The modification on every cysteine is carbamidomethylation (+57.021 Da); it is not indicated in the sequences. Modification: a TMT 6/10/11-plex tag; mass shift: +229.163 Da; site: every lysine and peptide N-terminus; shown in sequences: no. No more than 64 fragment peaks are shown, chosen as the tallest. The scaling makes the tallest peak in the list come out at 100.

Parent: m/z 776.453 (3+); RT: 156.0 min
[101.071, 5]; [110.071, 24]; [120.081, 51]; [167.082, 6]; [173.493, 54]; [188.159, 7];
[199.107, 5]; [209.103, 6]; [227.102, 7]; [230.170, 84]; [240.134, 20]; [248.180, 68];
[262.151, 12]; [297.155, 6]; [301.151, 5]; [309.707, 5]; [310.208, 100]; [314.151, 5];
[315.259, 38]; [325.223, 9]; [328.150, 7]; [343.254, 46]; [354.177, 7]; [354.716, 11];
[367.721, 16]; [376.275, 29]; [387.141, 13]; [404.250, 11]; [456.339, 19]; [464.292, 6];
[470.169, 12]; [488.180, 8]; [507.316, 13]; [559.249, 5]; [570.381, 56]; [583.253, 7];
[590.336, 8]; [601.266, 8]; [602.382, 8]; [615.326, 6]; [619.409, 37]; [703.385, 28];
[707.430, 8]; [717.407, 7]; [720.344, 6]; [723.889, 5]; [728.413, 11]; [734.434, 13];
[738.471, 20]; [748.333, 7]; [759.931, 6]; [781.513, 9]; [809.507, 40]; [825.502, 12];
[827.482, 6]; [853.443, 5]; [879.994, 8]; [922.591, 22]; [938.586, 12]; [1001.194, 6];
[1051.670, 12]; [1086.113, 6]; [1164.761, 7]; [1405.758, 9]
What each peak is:
- 376.275: y(1)
- 619.409: y(3)
- 310.208: y(3)++
- 734.434: y(4)
- 367.721: y(4)++
- 590.336: y(8)++
- 1405.758: y(10)
- 703.385: y(10)++
- 759.931: y(11)++
- 343.254: b(1)
- 456.339: b(2)
- 570.381: b(3)
- 738.471: b(5)
- 809.507: b(6)
- 922.591: b(7)
- 602.382: y(3)-NH3
- 717.407: y(4)-NH3
- 315.259: a(1)
- 781.513: a(6)
- 199.107: internal PE-CO
- 227.102: internal PE
- 240.134: internal PAA
- 354.177: internal NPAA
- 559.249: internal PEGQF
- 101.071: immonium Q
- 120.081: immonium F
- 230.170: intact tag
Ranked matches:
1. ILNPAAIPEGQFIDSRK, 99%
Modifications: only the fixed ones | Chemical formula: C100[13C]8H177N25[15N]2O29 | Calculated mass: 2326.3415 Da | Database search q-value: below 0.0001 | Measured neutral mass: 2326.337 Da | Residues whose order the peaks leave open: P4-A5, P8-E9, G10-I13, S15-R16

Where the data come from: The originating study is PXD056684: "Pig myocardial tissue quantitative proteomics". The analysed material came from Sus scrofa domesticus. Experimental condition: strain: Large White; material: myocardial tissue. Protease used: trypsin. Measured on Orbitrap Fusion (HCD).